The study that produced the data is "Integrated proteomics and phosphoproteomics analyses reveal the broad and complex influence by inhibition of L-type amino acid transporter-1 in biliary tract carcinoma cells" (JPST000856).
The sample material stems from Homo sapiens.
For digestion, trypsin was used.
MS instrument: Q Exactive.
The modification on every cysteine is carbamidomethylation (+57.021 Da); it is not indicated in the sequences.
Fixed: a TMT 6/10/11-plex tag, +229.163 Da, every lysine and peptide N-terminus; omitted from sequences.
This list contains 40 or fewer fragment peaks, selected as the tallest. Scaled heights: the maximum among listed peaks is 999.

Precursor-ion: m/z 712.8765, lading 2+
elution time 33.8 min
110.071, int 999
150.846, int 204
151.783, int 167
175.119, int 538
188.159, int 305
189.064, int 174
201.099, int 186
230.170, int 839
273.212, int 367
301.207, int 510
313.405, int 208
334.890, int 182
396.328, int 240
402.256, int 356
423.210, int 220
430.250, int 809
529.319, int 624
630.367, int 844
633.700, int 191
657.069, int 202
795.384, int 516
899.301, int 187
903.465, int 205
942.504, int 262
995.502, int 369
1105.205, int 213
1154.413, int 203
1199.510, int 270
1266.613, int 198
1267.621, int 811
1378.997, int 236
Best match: AEVTPSQHGNR
Estimated probability: 0.99
Modifications: only the fixed ones; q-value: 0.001; Source protein: Kelch-like ECH-associated protein 1 (KEAP1, Q14145); Protein positions: 40-50; Organism: Homo sapiens; Order not fixed by the main ion series: P5-Q7, H8-N10
Matched peaks:
* 175.119 = y1
* 795.384 = y7
* 995.502 = y9
* 301.207 = b1
* 430.250 = b2
* 529.319 = b3
* 630.367 = b4
* 942.504 = b7
* 273.212 = a1
* 402.256 = a2
* 110.071 = imm H
* 230.170 = whole tag